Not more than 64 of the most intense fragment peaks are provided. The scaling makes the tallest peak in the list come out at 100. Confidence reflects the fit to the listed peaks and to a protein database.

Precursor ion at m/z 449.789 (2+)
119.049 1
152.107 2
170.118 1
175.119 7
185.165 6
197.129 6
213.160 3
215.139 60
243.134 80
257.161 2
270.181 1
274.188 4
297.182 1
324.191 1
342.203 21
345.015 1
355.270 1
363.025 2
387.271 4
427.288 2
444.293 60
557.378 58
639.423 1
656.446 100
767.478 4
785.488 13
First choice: LEVLGLVR
P(correct): 99%
Other candidates: none found
Formula: C41H75N11O11 | Monoisotopic mass: 897.5648 Da | Backbone bonds with an ion: 7 of 7 | Residues whose order the peaks leave open: none
Peak identities:
y1	175.12
int VL-CO	185.17
int VL	213.16
a2	215.14
b2	243.13
y2-NH3	257.16
int VLG	270.18
y2	274.19
b3-H2O	324.19
b3	342.20
y3	387.27
y4	444.29
y5	557.38
y6-NH3	639.42
y6	656.45
y7-H2O	767.48
y7	785.49

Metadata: The sample derives from Homo sapiens. Fragmented by HCD.